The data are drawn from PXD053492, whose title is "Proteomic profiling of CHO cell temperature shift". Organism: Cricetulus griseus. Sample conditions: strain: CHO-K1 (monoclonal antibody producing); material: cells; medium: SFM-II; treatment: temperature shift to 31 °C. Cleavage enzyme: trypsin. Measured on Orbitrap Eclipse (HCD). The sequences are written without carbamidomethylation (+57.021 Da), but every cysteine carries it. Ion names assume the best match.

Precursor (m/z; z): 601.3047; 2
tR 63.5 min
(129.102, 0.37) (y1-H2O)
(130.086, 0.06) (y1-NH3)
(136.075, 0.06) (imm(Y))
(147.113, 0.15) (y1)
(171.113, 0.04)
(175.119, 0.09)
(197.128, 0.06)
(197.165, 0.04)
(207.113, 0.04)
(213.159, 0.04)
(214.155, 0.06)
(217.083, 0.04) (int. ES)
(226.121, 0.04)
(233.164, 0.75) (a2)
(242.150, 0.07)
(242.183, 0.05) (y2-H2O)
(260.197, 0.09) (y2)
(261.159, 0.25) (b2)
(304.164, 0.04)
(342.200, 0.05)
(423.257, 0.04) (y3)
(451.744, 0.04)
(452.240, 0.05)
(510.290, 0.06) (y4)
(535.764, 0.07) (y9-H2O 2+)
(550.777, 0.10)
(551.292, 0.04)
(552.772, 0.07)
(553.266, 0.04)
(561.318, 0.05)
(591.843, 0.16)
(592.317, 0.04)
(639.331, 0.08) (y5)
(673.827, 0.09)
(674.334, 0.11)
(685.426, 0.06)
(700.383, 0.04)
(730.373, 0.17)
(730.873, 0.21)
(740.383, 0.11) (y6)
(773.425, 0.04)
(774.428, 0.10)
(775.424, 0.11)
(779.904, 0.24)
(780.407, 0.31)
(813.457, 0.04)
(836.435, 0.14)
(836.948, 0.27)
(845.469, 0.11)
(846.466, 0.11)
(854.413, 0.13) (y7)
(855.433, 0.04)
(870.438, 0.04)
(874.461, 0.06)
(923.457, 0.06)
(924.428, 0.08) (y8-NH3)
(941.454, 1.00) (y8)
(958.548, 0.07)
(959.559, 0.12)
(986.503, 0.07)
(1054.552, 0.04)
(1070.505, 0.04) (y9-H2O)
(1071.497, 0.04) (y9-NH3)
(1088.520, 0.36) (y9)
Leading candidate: IFSNTESYLK
Est. probability: 0.99
Modifications: none; Calculated mass: 1200.6027 Da; Explained intensity: 50%; Backbone bonds with an ion: 9 of 9; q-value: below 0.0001; Stretches of unproven order: none